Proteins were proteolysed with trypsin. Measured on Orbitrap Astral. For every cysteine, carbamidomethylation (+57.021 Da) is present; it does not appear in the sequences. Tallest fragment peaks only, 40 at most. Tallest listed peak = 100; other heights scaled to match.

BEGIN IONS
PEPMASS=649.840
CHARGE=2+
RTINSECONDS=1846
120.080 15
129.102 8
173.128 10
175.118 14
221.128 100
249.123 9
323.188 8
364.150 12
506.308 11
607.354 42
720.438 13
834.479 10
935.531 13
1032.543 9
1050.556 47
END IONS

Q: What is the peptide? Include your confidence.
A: TFDTNITAIFR (confidence 99%)

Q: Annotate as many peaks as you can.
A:
imm(F)	120.08
y1	175.12
a2	221.13
b2	249.12
b3	364.15
y4	506.31
y5	607.35
y6	720.44
y7	834.48
y8	935.53
y9-H2O	1032.54
y9	1050.56